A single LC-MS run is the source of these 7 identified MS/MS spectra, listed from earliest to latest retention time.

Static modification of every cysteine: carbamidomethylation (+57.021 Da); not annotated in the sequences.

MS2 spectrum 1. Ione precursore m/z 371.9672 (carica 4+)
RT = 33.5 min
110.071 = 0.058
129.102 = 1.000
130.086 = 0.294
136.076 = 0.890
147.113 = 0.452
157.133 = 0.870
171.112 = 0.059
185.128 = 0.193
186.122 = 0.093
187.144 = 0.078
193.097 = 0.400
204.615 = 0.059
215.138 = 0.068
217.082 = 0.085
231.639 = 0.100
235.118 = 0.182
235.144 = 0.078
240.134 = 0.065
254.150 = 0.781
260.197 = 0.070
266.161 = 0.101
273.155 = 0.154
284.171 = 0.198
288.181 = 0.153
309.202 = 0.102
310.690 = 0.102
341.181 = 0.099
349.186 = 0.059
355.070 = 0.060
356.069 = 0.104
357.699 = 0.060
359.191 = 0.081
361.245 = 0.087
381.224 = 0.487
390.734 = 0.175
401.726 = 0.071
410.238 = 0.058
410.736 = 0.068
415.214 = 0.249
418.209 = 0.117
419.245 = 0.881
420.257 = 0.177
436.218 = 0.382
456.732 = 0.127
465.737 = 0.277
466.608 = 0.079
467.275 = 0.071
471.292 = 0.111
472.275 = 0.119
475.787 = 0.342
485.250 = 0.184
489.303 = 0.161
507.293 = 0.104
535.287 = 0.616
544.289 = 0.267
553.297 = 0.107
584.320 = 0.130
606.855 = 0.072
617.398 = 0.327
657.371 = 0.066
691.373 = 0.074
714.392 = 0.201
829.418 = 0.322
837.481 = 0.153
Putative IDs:
- SGKYVLGYKQTLK - secure, 99%
PTMs: none | Bond coverage: 11 of 12 | Precursor neutral mass: 1483.840 Da
Peaks accounted for: 129.102: y1-H2O; 130.086: y1-NH3; 136.076: imm(Y); 147.113: y1; 171.112: int(LG); 186.122: int(GK); 187.144: int(TL-CO); 215.138: int(TL); 260.197: y2; 273.155: b3; 309.202: y5 2+; 349.186: int(GKY); 361.245: y3; 390.734: y6 2+; 410.238: y7-H2O 2+; 410.736: y7-NH3 2+; 418.209: b4-H2O; 419.245: y7 2+; 436.218: b4; 466.608: y12 3+; 467.275: y8-NH3 2+; 471.292: y4-H2O; 472.275: y4-NH3; 475.787: y8 2+; 489.303: y4; 507.293: a5; 535.287: b5; 606.855: y10 2+; 617.398: y5; 837.481: y7

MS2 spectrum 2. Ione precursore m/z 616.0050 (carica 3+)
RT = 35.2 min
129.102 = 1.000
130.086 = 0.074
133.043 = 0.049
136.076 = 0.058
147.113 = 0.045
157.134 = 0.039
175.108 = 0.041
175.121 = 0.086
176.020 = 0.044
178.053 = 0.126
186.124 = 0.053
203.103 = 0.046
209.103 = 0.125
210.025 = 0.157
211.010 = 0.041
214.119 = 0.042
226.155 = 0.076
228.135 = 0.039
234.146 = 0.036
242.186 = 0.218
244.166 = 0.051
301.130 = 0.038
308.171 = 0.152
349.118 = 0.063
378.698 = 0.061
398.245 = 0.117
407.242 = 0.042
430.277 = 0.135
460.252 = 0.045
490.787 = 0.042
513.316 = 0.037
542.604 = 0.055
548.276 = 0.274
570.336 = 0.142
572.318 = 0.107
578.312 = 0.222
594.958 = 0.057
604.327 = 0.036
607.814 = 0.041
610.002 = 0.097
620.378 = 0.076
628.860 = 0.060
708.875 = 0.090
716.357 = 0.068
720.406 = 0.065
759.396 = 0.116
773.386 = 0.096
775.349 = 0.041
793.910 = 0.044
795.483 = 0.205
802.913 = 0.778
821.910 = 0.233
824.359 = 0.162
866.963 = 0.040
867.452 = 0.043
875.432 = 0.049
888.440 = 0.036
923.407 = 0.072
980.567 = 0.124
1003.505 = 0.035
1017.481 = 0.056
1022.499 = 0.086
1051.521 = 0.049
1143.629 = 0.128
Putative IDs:
- LKSTCIYGGAPKGPQIR - secure, 99%
PTMs: only the fixed ones | Bond coverage: 11 of 16 | Precursor neutral mass: 1844.993 Da
Peaks accounted for: 133.043: imm(C(cam)); 136.076: imm(Y); 175.121: y1; 242.186: b2; 349.118: int(STC); 398.245: y7 2+; 490.787: y10 2+; 513.316: y4; 570.336: y5; 572.318: y11 2+; 578.312: y16 3+; 610.002: prec-H2O 3+; 628.860: y12 2+; 708.875: y13 2+; 759.396: y14 2+; 793.910: y15-H2O 2+; 795.483: y7; 802.913: y15 2+; 866.963: y16 2+; 980.567: y10; 1051.521: b10; 1143.629: y11

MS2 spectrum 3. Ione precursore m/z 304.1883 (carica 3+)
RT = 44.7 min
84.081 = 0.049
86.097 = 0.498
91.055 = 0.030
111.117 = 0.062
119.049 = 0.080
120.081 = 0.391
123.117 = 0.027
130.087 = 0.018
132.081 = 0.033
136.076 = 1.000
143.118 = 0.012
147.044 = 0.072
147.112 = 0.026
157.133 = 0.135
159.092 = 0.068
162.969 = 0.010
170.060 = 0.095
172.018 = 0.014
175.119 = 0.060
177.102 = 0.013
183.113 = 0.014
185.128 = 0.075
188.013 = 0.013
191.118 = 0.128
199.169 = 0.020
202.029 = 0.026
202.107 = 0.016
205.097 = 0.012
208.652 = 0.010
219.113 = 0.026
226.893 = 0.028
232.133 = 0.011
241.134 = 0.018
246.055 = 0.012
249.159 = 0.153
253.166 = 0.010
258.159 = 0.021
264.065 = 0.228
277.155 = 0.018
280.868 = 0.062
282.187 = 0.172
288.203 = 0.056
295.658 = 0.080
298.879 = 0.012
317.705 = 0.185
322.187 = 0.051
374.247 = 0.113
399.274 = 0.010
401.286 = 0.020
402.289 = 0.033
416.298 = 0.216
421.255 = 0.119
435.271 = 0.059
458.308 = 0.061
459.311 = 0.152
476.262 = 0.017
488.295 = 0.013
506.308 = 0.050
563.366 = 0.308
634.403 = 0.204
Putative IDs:
- YLAFLRK - secure, 99%
PTMs: none | Bond coverage: 5 of 6 | Precursor neutral mass: 909.543 Da
Peaks accounted for: 84.081: imm(K-NH3); 86.097: imm(L/I); 120.081: imm(F); 130.087: y1-NH3; 136.076: imm(Y); 147.112: y1; 157.133: int(LA-CO); 185.128: int(LA); 191.118: int(AF-CO); 208.652: y3 2+; 219.113: int(AF); 249.159: a2; 277.155: b2; 282.187: y4 2+; 317.705: y5 2+; 374.247: y6 2+; 399.274: y3-NH3; 416.298: y3; 488.295: int(AFLR); 563.366: y4; 634.403: y5

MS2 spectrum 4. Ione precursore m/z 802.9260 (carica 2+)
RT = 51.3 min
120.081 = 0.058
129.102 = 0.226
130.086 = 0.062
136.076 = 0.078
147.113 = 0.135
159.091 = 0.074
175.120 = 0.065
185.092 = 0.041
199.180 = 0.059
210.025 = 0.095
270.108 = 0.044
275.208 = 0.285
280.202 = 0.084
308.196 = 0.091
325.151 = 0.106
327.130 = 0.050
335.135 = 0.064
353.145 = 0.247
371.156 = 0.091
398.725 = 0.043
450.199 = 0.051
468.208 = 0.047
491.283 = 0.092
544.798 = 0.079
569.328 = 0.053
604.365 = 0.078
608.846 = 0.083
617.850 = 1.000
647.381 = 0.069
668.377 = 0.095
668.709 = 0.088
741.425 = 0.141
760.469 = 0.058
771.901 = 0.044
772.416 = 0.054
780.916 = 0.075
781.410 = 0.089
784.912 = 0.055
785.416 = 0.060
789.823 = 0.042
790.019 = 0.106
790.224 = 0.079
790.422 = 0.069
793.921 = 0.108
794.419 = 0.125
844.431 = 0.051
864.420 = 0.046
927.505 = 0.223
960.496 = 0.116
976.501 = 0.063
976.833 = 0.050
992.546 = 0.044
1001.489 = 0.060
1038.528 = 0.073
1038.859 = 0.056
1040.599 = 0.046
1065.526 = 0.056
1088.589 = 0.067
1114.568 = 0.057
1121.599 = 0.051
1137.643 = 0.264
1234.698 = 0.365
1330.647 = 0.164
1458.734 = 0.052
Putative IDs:
- [-17.0265]-QGTTPPIWHLTDKK - secure, 99%
PTMs: cyclisation to pyroglutamate on the N-terminus | Bond coverage: 10 of 13 | Precursor neutral mass: 1603.837 Da
Peaks accounted for: 129.102: y1-H2O; 130.086: y1-NH3; 147.113: y1; 159.091: imm(W); 270.108: b3; 275.208: y2; 308.196: int(PPI); 353.145: b4-H2O; 371.156: b4; 450.199: b5-H2O; 468.208: b5; 491.283: y4; 569.328: y9 2+; 604.365: y5; 608.846: y10-H2O 2+; 617.850: y10 2+; 668.377: y11 2+; 741.425: y6; 793.921: prec-H2O 2+; 794.419: prec-NH3 2+; 864.420: b8; 927.505: y7; 1001.489: b9; 1040.599: y8; 1114.568: b10; 1137.643: y9; 1234.698: y10; 1330.647: b12; 1458.734: b13

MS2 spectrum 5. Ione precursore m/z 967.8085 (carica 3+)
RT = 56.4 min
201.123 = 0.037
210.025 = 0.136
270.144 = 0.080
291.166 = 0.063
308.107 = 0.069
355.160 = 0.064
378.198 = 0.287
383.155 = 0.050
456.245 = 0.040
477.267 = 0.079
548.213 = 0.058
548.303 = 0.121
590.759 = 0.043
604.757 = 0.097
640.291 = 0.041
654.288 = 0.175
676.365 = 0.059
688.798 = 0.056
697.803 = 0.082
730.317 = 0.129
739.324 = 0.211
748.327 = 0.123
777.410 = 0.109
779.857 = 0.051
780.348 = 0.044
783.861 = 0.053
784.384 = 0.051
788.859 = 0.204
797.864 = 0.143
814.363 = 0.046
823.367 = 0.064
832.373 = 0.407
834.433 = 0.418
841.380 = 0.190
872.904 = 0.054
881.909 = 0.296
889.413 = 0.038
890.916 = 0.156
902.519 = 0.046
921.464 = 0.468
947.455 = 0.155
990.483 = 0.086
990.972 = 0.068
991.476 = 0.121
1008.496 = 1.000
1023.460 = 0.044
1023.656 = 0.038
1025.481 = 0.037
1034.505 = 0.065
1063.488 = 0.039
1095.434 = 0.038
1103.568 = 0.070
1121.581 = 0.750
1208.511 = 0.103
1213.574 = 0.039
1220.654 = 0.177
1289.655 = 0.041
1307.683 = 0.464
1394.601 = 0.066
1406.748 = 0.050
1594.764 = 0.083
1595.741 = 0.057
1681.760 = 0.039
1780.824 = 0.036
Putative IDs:
- FCKYEHDDIVSTVSVLSSGTQAVSGSK - probable, 90%
PTMs: only the fixed ones | Bond coverage: 18 of 26 | Precursor neutral mass: 2900.404 Da
Peaks accounted for: 201.123: int(TV); 291.166: y3; 308.107: b2; 378.198: y4; 477.267: y5; 548.213: b8 2+; 548.303: y6; 604.757: b9 2+; 654.288: b10 2+; 676.365: y7; 688.798: b11-H2O 2+; 697.803: b11 2+; 739.324: b12-H2O 2+; 748.327: b12 2+; 777.410: y8; 788.859: b13-H2O 2+; 797.864: b13 2+; 832.373: b14-H2O 2+; 834.433: y9; 841.380: b14 2+; 881.909: b15-H2O 2+; 890.916: b15 2+; 921.464: y10; 947.455: b16 2+; 990.483: y11-H2O; 990.972: b17 2+; 991.476: y11-NH3; 1008.496: y11; 1025.481: b18-H2O 2+; 1103.568: y12-H2O; 1121.581: y12; 1208.511: b9; 1220.654: y13; 1307.683: y14; 1394.601: b11; 1406.748: y15; 1681.760: b14; 1780.824: b15

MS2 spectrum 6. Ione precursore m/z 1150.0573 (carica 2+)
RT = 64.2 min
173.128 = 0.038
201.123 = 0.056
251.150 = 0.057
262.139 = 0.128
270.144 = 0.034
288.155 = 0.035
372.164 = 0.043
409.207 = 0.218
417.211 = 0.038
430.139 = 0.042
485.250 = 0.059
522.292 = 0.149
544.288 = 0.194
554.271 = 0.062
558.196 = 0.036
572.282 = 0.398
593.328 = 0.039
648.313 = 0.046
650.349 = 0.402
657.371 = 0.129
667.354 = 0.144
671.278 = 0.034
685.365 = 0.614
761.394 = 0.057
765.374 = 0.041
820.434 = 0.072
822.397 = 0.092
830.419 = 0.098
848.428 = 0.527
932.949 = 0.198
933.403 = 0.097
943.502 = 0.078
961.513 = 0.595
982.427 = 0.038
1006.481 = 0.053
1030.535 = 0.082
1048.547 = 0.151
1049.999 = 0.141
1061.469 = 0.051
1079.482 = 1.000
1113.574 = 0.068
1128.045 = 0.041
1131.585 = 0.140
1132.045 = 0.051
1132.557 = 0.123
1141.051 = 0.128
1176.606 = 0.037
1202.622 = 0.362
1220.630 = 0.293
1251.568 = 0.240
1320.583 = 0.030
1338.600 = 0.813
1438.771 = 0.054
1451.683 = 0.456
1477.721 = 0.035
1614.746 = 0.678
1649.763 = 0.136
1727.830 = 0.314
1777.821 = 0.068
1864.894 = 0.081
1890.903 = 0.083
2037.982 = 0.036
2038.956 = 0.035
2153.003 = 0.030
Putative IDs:
- TVSFHLYISTAPCGDGALFDK - secure, 99%
PTMs: only the fixed ones | Bond coverage: 18 of 20 | Precursor neutral mass: 2298.100 Da
Peaks accounted for: 173.128: a2; 201.123: b2; 251.150: int(HL); 262.139: y2; 270.144: b3-H2O; 288.155: b3; 372.164: int(SFH); 409.207: y3; 417.211: b4-H2O; 430.139: int(PCGD); 485.250: int(SFHL); 522.292: y4; 544.288: a5; 554.271: b5-H2O; 558.196: int(PCGDGA); 572.282: b5; 593.328: y5; 650.349: y6; 657.371: a6; 667.354: b6-H2O; 685.365: b6; 765.374: y7; 820.434: a7; 822.397: y8; 830.419: b7-H2O; 848.428: b7; 932.949: y17 2+; 943.502: b8-H2O; 961.513: b8; 982.427: y9; 1006.481: y18 2+; 1030.535: b9-H2O; 1048.547: b9; 1049.999: y19 2+; 1061.469: y10-H2O; 1079.482: y10; 1131.585: b10-H2O; 1141.051: prec-H2O 2+; 1202.622: b11-H2O; 1220.630: b11; 1251.568: y12; 1320.583: y13-H2O; 1338.600: y13; 1451.683: y14; 1477.721: b13; 1614.746: y15; 1649.763: b15; 1727.830: y16; 1777.821: b17; 1864.894: y17; 1890.903: b18; 2037.982: b19; 2153.003: b20

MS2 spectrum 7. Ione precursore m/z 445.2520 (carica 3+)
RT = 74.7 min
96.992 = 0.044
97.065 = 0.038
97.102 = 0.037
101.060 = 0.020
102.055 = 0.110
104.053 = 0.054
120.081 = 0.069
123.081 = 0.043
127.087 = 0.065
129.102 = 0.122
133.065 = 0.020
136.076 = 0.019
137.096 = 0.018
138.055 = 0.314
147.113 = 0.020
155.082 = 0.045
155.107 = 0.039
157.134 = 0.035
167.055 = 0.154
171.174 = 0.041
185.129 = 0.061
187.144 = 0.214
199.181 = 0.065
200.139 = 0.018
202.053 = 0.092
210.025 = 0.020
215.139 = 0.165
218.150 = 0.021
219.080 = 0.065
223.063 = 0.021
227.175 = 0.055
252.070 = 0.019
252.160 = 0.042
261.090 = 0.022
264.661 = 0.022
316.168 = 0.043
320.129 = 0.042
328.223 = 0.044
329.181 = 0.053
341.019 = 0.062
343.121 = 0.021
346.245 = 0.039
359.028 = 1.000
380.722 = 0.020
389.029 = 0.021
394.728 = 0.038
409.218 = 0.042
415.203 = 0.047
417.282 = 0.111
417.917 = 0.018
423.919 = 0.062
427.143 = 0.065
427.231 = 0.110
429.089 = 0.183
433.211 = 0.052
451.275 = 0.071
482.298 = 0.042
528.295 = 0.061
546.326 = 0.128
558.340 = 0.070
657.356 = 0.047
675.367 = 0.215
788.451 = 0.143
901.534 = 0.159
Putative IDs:
- AM[+15.9949]TILLEEAKAK - secure, 99%
PTMs: oxidation on M2 | Bond coverage: 10 of 11 | Precursor neutral mass: 1332.734 Da
Peaks accounted for: 102.055: imm(E); 104.053: imm(M); 129.102: y1-H2O; 147.113: y1; 155.082: b2-CH4SO; 200.139: y2-H2O; 218.150: y2; 219.080: b2; 264.661: y5-H2O 2+; 320.129: b3; 328.223: int(TIL); 329.181: y6-H2O 2+; 346.245: y3; 394.728: y7 2+; 415.203: b4-H2O; 417.282: y4; 423.919: prec-CH4SO 3+; 433.211: b4; 451.275: y8 2+; 482.298: b5-CH4SO; 546.326: y5; 558.340: y10 2+; 657.356: y6-H2O; 675.367: y6; 788.451: y7; 901.534: y8

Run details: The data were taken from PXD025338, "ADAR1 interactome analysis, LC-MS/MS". Organism: Homo sapiens. The study examines how the E3 ubiquitin ligase SMURF2 regulates the RNA editing enzyme ADAR1p110 and its protein-protein interactions. Tagged ADAR1p110 or MYC-tagged proteins were immunoprecipitated from transduced HEK-293T cells and the co-purified proteins were identified by LC-MS/MS. Experimental condition: strain: HEK-293T; material: cells. Peptides were produced with trypsin as the protease. Spectra were recorded on Q Exactive using HCD fragmentation.